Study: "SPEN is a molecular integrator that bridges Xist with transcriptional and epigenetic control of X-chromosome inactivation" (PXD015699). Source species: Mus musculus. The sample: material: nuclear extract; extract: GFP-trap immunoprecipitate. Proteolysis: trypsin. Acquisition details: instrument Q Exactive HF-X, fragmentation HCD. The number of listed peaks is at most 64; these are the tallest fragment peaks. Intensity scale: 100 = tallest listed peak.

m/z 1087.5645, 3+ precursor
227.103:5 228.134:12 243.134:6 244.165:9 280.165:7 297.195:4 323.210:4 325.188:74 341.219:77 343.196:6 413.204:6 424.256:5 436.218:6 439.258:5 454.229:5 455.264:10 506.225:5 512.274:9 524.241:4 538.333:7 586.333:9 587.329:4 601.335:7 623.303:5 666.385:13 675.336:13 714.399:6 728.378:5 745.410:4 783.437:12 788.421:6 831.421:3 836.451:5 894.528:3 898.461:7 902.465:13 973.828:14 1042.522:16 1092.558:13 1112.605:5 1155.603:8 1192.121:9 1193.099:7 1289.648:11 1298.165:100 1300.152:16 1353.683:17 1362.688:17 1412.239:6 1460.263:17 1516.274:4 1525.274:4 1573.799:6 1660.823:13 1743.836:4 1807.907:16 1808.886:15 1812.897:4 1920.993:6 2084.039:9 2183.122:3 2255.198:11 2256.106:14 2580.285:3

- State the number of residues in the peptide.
  Peptide length = 29 residues.

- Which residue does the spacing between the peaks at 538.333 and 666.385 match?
  Measured gap 128.052 versus residue mass 128.059: a match to glutamine (Q).

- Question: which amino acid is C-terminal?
  Lysine, K.

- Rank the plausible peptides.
  VLEPVQPDSLVYIFSSLSMKEDQSLNPPK [confident, 99%]

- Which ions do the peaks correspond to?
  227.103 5 int. EP
228.134 12 y4(2+)
243.134 6 int. LE
244.165 9 y2
280.165 7 ?
297.195 4 ?
323.210 4 y3-H2O
325.188 74 int. PVQ
341.219 77 y3
343.196 6 ?
413.204 6 int. PDSL
424.256 5 ?
436.218 6 ?
439.258 5 b4
454.229 5 int. EPVQ
455.264 10 y4
506.225 5 ?
512.274 9 int. PDSLV
524.241 4 ?
538.333 7 b5
586.333 9 ?
587.329 4 ?
601.335 7 ?
623.303 5 ?
666.385 13 b6
675.336 13 int. PDSLVY
714.399 6 ?
728.378 5 ?
745.410 4 ?
783.437 12 y7
788.421 6 ?
831.421 3 ?
836.451 5 ?
894.528 3 ?
898.461 7 y8
902.465 13 ?
973.828 14 ?
1042.522 16 y18(2+)
1092.558 13 ?
1112.605 5 ?
1155.603 8 y10
1192.121 9 y21(2+)
1193.099 7 ?
1289.648 11 y23-NH3(2+)
1298.165 100 y23(2+)
1300.152 16 ?
1353.683 17 y24-NH3(2+)
1362.688 17 ?
1412.239 6 ?
1460.263 17 y26(2+)
1516.274 4 y27-NH3(2+)
1525.274 4 ?
1573.799 6 y14
1660.823 13 y15
1743.836 4 ?
1807.907 16 y16
1808.886 15 ?
1812.897 4 ?
1920.993 6 y17
2084.039 9 y18
2183.122 3 y19
2255.198 11 ?
2256.106 14 ?
2580.285 3 ?

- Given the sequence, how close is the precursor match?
  Using the theoretical m/z of 1087.5635, one obtains an error of +0.9 ppm.

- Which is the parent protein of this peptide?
  DBF4-type zinc finger-containing protein 2 homolog (Zdbf2, Q5SS00), residues 1976 to 2004.

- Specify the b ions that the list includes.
  b4, b5 and b6.

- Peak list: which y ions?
  y2, y3, y4, y7, y8, y10, y14, y15, y16, y17, y18, y19, y21, y23 and y26.